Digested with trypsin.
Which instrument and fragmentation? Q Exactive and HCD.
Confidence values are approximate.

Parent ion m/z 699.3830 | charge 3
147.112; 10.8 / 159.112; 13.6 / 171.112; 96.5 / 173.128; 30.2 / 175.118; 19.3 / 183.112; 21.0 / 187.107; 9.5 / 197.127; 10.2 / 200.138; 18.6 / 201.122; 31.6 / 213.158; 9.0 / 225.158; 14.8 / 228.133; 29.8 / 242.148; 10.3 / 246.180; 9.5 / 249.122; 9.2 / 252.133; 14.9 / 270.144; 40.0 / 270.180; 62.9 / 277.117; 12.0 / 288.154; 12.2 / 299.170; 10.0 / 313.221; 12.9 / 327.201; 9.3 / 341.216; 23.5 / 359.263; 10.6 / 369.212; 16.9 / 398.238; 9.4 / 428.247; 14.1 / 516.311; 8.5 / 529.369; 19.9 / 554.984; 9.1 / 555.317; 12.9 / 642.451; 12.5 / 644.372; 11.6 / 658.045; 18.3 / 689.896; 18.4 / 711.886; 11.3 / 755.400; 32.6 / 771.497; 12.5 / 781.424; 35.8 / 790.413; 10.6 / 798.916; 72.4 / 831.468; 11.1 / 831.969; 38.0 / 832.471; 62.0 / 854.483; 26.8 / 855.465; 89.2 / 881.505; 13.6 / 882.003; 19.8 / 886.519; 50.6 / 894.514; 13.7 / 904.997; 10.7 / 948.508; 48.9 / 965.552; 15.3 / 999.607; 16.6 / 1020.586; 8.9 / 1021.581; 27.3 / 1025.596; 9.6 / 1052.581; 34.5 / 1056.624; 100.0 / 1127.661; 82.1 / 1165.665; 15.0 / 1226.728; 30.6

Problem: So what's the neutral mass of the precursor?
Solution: The calculation (m/z − 1.00728) × 3 returns 2095.127 Da.

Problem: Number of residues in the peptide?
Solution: 19 residues in total.

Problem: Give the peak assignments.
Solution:
y1+ +R	175.118
y4+ +LLD	516.311
y5+ +Q	644.372
y6+ +H	781.424
y7+ +I	894.514
y8+ +A	965.552
y9+ +S	1052.581
y10+ +L	1165.665
y12++ +EQ	711.886
y13++ +S	755.400
y14++ +S	798.916
y15++ +L	855.465
y16++ +V	904.997
y17++ +S	948.508
b2+ +VT	201.122
b3+ +S	288.154
y14-NH3++	790.413
b2-H2O+	183.112
b3-H2O+	270.144
b4-H2O+	369.212
a2+	173.128

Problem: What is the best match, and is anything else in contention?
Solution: VTSVLSSEQLSAIHQLLDR - very strong, 99%
Further peaks fit a co-eluting peptide: AVVAGLDELGLLVK, 2+, precursor 698.93. Ions: y1+ 147.112, b2+ 171.112, y2+ 246.180, b3+ 270.180, b4+ 341.216, y3+ 359.263, b5+ 398.238, y5+ 529.369, y6+ 642.451, y7+ 771.497, y8+ 886.519, y9+ 999.607, y10+ 1056.624, y11+ 1127.661, y12+ 1226.728